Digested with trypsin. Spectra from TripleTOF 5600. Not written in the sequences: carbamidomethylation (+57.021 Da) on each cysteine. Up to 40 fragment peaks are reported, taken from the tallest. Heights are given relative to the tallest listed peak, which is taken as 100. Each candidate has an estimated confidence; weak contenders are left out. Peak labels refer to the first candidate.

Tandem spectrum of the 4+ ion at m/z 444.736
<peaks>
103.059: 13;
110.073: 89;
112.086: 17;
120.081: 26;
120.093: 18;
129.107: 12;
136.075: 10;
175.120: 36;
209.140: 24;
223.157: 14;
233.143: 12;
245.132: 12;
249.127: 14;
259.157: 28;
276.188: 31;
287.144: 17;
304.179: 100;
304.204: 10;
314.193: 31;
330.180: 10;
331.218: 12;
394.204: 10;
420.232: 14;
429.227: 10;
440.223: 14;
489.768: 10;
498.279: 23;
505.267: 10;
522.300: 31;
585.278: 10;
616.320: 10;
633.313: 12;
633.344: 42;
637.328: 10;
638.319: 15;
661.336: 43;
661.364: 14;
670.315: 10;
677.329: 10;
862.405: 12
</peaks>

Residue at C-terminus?
Arginine, R.

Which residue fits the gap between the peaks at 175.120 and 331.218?
A gap of 156.098 fits arginine (R), residue mass 156.101.

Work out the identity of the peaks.
304.179 = b2 | 110.073 = immonium H | 661.336 = b5 | 633.344 = a5 | 175.120 = y1 | 314.193 = y2-NH3 | 120.081 = immonium F | 498.279 = b4 | 112.086 = immonium R-NH3 | 440.223 = y7++ | 862.405 = y7-NH3 | 331.218 = y2 | 136.075 = immonium Y | 429.227 = y3-NH3 | 489.768 = y8++ | 677.329 = y5-NH3

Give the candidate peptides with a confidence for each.
RFPPYHVGQTFDRR 0.99

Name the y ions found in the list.
y1, y2, y7 and y8.

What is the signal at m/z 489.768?
Ion y8++ is the peak at m/z 489.768: the last 8 residues (VGQTFDRR), charge 2+.